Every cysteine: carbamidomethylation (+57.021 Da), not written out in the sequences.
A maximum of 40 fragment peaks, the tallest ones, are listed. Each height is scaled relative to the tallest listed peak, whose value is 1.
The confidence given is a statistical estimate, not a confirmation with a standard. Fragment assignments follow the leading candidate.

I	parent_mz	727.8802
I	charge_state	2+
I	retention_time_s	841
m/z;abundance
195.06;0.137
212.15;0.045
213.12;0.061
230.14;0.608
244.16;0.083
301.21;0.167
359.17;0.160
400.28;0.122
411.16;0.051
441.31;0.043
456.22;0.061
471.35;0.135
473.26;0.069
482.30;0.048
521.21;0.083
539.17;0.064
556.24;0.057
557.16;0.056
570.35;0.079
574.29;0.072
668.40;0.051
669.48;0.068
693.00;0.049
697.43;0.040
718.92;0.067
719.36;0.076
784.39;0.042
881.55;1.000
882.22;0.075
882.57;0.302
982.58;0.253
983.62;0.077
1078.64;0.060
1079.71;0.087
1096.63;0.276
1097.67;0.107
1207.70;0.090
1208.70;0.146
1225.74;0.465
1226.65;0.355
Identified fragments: [(244.16, "y2 +PK"), (301.21, "y3 +G"), (400.28, "y4 +V"), (471.35, "y5 +A"), (570.35, "y6 +V"), (669.48, "y7 +V"), (784.39, "y8 +D"), (881.55, "y9 +P"), (441.31, "y9^2"), (982.58, "y10 +T"), (1096.63, "y11 +N"), (1225.74, "y12 +E"), (230.14, "b2 +TQ"), (359.17, "b3 +E"), (473.26, "b4 +N"), (574.29, "b5 +T"), (1078.64, "y11-18"), (1207.70, "y12-18"), (1208.70, "y12-17"), (668.40, "y13-18^2"), (212.15, "b2-18"), (213.12, "b2-17"), (456.22, "b4-17"), (556.24, "b5-18"), (718.92, "parent-18^2"), (983.62, "y10+i"), (1097.67, "y11+i"), (1226.65, "y12+i")]
Sequence: TQENTPDVVAVGPK (firm, 99%)
Modified residues: none; Formula: C62H103N17O23; Share of listed intensity explained: 82%; Backbone bonds with an ion: 11 of 13; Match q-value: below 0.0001; Measured neutral mass: 1453.746 Da

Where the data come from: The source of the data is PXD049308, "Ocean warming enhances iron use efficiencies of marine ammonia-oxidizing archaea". Species sampled: Nitrosopumilus maritimus SCM1. The sample: strain: SCM1; material: whole cells; medium: trace metal clean medium with 1 mM ammonia. Peptides were generated by digestion with trypsin. Source instrument: Orbitrap Fusion. Fragment masses are of low resolution, good to about 0.5 m/z.